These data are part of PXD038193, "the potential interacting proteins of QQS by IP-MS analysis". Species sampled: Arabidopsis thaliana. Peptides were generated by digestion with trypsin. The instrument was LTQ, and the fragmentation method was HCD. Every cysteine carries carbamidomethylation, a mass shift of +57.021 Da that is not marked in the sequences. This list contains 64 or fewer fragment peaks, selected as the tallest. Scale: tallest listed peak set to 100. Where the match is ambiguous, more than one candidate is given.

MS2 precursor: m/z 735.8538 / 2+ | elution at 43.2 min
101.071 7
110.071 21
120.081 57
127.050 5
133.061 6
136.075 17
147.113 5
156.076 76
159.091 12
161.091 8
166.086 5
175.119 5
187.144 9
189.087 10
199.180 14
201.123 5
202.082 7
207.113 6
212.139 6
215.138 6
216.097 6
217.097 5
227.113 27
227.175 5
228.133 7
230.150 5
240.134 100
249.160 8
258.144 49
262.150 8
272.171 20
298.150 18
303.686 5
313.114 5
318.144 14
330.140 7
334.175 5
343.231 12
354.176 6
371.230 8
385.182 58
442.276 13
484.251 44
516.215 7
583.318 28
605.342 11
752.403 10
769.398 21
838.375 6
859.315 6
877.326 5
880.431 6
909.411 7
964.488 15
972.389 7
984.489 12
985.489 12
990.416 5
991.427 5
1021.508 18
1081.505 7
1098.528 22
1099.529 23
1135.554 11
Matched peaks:
175.119,y1 +R
272.171,y2 +P
442.276,y4 +GL
605.342,y5 +Y
752.403,y6 +F
964.488,y8 +PD
1021.508,y9 +G
1135.554,y10 +N
189.087,b2 +TS
318.144,b3-H2O
161.091,a2
334.175,internal-YGL
120.081,immonium F
136.075,immonium Y
Hits:
1) TSFNGPDFYGLPR, 99%
Modified residues: none | Matched intensity: 22% | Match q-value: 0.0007 | Protein: Dihydroorotase, mitochondrial (PYR4, O04904) | Residues: 325-337 | Observed mass: 1469.693 Da | Specificity: one end was not made by the enzyme